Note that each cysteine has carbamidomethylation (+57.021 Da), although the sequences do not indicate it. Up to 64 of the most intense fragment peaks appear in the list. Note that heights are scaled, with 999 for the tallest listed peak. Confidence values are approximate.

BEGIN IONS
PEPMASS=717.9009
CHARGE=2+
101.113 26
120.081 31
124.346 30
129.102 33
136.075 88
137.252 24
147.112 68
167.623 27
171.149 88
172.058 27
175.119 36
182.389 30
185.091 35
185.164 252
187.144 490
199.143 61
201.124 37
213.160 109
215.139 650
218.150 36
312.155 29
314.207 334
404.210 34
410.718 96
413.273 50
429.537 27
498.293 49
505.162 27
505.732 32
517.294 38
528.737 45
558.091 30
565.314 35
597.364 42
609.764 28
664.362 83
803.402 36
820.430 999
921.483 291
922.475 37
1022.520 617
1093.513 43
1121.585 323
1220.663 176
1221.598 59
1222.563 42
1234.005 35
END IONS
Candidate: TIVVTTPGTYQVR
Match confidence: very strong
Modifications: none
Precursor mass error: -0.4 ppm
Backbone bonds with an ion: 7 of 12
Protein match: SprB (sprB, A1E5U5)
Protein positions: 413-425
Taxon: Flavobacterium johnsoniae
Assignments: 175.119 [y1] | 565.314 [y4] | 820.430 [y7] | 410.718 [y7++] | 921.483 [y8] | 1022.520 [y9] | 1121.585 [y10] | 1220.663 [y11] | 215.139 [b2] | 314.207 [b3] | 413.273 [b4] | 803.402 [y7-NH3] | 597.364 [b6-H2O] | 187.144 [a2] | 171.149 [int. VV-CO] | 185.164 [int. IV-CO] | 199.143 [int. VV] | 201.124 [int. VT] | 213.160 [int. IV] | 136.075 [immonium Y]

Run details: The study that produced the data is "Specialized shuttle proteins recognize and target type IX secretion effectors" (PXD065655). Sampled organism(s): Flavobacterium johnsoniae. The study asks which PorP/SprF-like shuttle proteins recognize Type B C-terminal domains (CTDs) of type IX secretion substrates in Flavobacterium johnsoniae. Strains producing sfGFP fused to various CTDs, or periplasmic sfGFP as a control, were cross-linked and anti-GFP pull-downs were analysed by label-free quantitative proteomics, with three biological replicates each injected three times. The enzyme used for digestion was trypsin. Mass spectrometer: Q Exactive Plus. Fragment m/z values are singly charged equivalents where a charge could be assigned, and as recorded otherwise.